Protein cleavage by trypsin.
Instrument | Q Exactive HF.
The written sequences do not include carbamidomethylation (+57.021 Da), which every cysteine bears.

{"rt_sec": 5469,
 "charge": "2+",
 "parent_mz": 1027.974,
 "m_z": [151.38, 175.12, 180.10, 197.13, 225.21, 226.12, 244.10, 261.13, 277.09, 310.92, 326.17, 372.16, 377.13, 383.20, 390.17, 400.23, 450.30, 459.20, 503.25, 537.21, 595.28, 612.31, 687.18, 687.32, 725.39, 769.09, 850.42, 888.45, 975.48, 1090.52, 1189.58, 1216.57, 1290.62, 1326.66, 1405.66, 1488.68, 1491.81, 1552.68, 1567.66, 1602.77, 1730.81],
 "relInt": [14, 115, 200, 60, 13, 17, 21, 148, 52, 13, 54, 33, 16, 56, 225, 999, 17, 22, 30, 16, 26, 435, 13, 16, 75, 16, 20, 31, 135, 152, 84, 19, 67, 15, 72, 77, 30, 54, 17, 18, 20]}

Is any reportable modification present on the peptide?
Affirmative: oxidation on M2 and oxidation on M5.

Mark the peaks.
175.12	y1 +R
400.23	y3 +PQ
612.31	y5 +PD
725.39	y6 +I
888.45	y7 +Y
975.48	y8 +S
1090.52	y9 +D
1189.58	y10 +V
595.28	y10++
1290.62	y11 +T
1405.66	y12 +D
1552.68	y13 +M[Oxidation]
261.13	b2 +IM[Oxidation]
390.17	b3 +E
503.25	b4 +L
383.20	y3-NH3
1488.68	y13-CH4SO
1730.81	y15-CH4SO
197.13	b2-CH4SO
326.17	b3-CH4SO
372.16	b3-H2O
226.12	internal PQ
277.09	internal M[Oxidation]E
537.21	internal M[Oxidation]ELM[Oxidation]

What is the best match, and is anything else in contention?
1. IM[Oxidation]ELM[Oxidation]DTVDSYIPDPQR [very high]

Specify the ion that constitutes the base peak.
m/z 400.23 = y3; the last 3 residues (PQR), charge 1+.